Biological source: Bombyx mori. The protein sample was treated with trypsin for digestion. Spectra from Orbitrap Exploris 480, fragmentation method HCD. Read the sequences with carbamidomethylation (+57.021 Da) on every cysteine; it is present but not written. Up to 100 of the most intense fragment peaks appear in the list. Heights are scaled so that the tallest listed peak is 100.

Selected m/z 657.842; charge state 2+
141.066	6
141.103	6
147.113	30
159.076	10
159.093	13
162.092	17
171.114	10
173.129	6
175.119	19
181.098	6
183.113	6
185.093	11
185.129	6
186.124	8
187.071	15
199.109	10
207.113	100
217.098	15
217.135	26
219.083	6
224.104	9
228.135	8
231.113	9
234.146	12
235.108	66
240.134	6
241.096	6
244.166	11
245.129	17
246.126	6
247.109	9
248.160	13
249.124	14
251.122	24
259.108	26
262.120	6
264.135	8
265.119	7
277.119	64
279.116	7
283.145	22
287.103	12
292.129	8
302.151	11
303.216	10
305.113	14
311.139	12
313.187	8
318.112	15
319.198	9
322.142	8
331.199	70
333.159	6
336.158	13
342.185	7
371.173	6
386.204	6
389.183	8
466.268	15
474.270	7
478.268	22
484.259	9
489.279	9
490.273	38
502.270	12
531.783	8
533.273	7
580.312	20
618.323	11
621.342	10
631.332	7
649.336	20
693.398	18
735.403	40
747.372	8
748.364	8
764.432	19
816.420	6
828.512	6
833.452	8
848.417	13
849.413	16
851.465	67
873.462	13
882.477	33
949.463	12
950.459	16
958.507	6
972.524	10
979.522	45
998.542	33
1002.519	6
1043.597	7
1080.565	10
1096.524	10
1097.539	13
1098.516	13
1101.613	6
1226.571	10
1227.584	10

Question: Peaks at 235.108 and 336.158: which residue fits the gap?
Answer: Spacing 101.050 -> threonine (T), residue mass 101.048.

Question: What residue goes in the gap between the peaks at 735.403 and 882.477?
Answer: A difference of 147.074 is observed; it matches phenylalanine (F), residue mass 147.068.

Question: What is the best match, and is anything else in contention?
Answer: AYTPFGSLFPSK
Match confidence: 99%

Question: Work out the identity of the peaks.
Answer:
m/z 147.11: y1+
m/z 207.11: a2+
m/z 217.10: b2-H2O+
m/z 234.15: y2+
m/z 235.11: b2+
m/z 292.13: internal FGS
m/z 302.15: internal PFG
m/z 313.19: y3-H2O+
m/z 331.20: y3+
m/z 336.16: b3+
m/z 389.18: internal PFGS
m/z 478.27: y4+
m/z 490.27: y9++
m/z 502.27: internal PFGSL
m/z 531.78: y10-H2O++
m/z 649.34: parent-NH3++
m/z 735.40: y7+
m/z 882.48: y8+
m/z 979.52: y9+
m/z 1080.57: y10+